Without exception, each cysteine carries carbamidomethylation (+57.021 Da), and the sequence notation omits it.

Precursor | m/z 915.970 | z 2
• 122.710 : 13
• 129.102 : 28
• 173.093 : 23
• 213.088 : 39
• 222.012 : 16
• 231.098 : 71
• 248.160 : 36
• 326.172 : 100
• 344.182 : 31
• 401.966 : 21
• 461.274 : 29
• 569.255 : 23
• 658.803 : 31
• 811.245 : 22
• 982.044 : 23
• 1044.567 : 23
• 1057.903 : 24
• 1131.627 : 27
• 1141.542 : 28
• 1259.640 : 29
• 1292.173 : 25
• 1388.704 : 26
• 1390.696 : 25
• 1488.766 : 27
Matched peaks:
  326.17 b3-H2O
  231.10 b2
  213.09 b2-H2O
  248.16 y2
  344.18 b3
  1259.64 y11
  461.27 y4
  129.10 y1-H2O
  1388.70 y12
  569.26 int. PEVEN
Putative peptide: ETIVEESKPEVENVTK
Certainty: 90%
PTMs: none | Monoisotopic mass: 1829.9258 Da | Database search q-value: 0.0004 | Protein match: Claspin-like (LOC113498472, A0A7E5W171) | Order not fixed by the main ion series: E1-T2, E6-E12, N13-V14, T15-K16

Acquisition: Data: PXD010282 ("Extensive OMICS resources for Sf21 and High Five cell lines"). Organisms in this study: Spodoptera frugiperda and Trichoplusia ni. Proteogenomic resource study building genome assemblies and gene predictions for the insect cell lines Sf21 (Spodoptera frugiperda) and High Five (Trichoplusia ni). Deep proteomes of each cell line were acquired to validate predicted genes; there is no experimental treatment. Sample details: strain: High Five; material: cells; extract: tryptic peptides, high pH reversed-phase prefractionated; method: MaxQuant Andromeda peak list, HCD FTMS. Protein cleavage by trypsin. The software merged each recognised isotope cluster into one peak at charge 1.